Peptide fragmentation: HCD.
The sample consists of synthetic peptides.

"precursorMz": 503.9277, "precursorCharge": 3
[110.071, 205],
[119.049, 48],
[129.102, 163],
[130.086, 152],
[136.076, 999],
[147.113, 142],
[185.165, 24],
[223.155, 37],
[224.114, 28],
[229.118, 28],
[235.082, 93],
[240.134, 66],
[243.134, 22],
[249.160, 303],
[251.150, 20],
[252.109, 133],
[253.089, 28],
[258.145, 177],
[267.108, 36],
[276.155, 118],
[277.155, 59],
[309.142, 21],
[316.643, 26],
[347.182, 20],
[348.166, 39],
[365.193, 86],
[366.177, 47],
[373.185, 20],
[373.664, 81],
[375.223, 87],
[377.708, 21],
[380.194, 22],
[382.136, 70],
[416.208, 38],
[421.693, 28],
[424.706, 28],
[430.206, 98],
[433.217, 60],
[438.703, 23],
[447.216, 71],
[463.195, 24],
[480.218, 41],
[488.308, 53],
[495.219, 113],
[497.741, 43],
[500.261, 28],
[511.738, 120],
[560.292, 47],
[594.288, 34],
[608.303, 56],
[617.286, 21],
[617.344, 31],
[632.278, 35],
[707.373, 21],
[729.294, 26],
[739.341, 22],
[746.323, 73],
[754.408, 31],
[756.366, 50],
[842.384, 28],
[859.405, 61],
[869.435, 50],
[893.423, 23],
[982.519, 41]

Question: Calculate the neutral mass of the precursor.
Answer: Subtract 1.00728 from the m/z and multiply the result by 3: 1508.761 Da.

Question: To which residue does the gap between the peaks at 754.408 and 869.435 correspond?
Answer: The gap is 115.027, which matches aspartate (D), residue mass 115.027.

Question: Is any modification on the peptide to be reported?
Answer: Modifications to report: none.

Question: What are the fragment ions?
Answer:
147.113	y1 +K
276.155	y2 +E
375.223	y3 +V
488.308	y4 +I
617.344	y5 +E
754.408	y6 +H
377.708	y6 2+
869.435	y7 +D
982.519	y8 +I
560.292	y9 2+ +H
277.155	b2 +YL
756.366	b6
893.423	b7 +H
447.216	b7 2+
511.738	b8 2+ +E
129.102	y1-H2O
130.086	y1-NH3
258.145	y2-H2O
608.303	y10-H2O 2+
373.185	b3-H2O
739.341	b6-NH3
438.703	b7-NH3 2+
249.160	a2
223.155	internal-HI-CO
224.114	internal-NH-CO
229.118	internal-ID
243.134	internal-EI
251.150	internal-HI
252.109	internal-NH
267.108	internal-HE
365.193	internal-LNH
366.177	internal-HID
380.194	internal-HEI
382.136	internal-DHE
480.218	internal-NHID
495.219	internal-IDHE
110.071	Imm-H
136.076	Imm-Y

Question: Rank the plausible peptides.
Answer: YLNHIDHEIVEK [99%]